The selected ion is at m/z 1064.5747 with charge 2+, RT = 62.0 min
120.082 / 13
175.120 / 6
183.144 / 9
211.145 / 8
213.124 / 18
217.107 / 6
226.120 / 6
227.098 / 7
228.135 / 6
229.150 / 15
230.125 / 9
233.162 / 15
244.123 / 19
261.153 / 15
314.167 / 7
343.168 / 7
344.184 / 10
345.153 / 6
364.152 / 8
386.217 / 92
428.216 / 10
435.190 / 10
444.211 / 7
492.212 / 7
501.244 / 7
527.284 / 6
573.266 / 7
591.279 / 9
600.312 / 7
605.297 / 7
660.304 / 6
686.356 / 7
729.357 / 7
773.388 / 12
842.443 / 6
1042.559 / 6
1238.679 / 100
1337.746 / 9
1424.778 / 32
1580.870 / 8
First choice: IFTDAGVSVPVTVIEVDPNR
Conf.: 99%
Calculated mass: 2127.1212 Da
Precursor mass error: +6.4 ppm
Explained intensity: 62%
Bonds covered: 12 of 19
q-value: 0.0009
Protein: Large ribosomal subunit protein uL3 (rplC, S7WH38)
Residues: 15-34
Species: Acinetobacter junii
Order not shown by the fragments: I1-A5, P10-V11, T12-V13, P18-N19
Peaks accounted for:
120.082 / 13 (immonium F)
175.120 / 6 (y1)
183.144 / 9 (?)
211.145 / 8 (?)
213.124 / 18 (?)
217.107 / 6 (?)
226.120 / 6 (?)
227.098 / 7 (?)
228.135 / 6 (internal AGV)
229.150 / 15 (?)
230.125 / 9 (?)
233.162 / 15 (?)
244.123 / 19 (?)
261.153 / 15 (?)
314.167 / 7 (?)
343.168 / 7 (?)
344.184 / 10 (?)
345.153 / 6 (?)
364.152 / 8 (internal FTD)
386.217 / 92 (y3)
428.216 / 10 (?)
435.190 / 10 (internal FTDA)
444.211 / 7 (?)
492.212 / 7 (?)
501.244 / 7 (y4)
527.284 / 6 (?)
573.266 / 7 (?)
591.279 / 9 (?)
600.312 / 7 (y5)
605.297 / 7 (b6)
660.304 / 6 (?)
686.356 / 7 (b7-H2O)
729.357 / 7 (y6)
773.388 / 12 (b8-H2O)
842.443 / 6 (y7)
1042.559 / 6 (y9)
1238.679 / 100 (y11)
1337.746 / 9 (y12)
1424.778 / 32 (y13)
1580.870 / 8 (y15)

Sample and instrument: The proteins underwent trypsin digestion. MS/MS acquired on Q Exactive HF.